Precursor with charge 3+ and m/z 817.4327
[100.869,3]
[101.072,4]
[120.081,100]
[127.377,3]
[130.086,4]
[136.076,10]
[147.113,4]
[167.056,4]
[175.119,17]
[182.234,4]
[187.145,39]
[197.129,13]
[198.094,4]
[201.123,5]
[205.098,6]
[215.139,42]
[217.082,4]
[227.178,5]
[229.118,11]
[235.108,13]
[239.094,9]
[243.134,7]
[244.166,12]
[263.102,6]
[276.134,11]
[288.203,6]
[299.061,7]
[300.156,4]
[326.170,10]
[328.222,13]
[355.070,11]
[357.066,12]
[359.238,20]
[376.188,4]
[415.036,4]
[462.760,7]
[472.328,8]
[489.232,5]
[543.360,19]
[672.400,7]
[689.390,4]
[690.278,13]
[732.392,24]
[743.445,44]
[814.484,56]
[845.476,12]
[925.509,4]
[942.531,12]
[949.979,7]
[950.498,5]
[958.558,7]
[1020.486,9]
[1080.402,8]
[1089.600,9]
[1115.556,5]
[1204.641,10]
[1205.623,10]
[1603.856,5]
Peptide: TLLFDVDDTILDFQAAEALALR
Probability: 0.99
Mods: none; Elemental formula: C111H176N26O36; Monoisotopic mass: 2449.2741 Da; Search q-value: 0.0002; Taxon: Bacillus subtilis; Neutral mass: 2449.276 Da; Residues the ladder does not order: T1-L2, F4-V6, D7-T9
Assignments: 175.119 -> y1, 288.203 -> y2, 359.238 -> y3, 472.328 -> y4, 543.360 -> y5, 672.400 -> y6, 743.445 -> y7, 814.484 -> y8, 942.531 -> y9, 1089.600 -> y10, 1204.641 -> y11, 215.139 -> b2, 328.222 -> b3, 689.390 -> b6, 1020.486 -> b9, 925.509 -> y9-NH3, 462.760 -> y9-H2O++, 197.129 -> b2-H2O, 1115.556 -> b10-H2O, 187.145 -> a2, 201.123 -> int. LD-CO, 217.082 -> int. DT, 229.118 -> int. LD, 235.108 -> int. FD-CO, 263.102 -> int. FD, 276.134 -> int. FQ, 376.188 -> int. LFD, 101.072 -> imm. Q, 120.081 -> imm. F

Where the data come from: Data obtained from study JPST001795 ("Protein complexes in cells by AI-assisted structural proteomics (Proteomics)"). Biological source: Bacillus subtilis subsp. subtilis str. 168. Recorded for this sample: strain: 168. Cleaved with trypsin. Acquired on Q Exactive.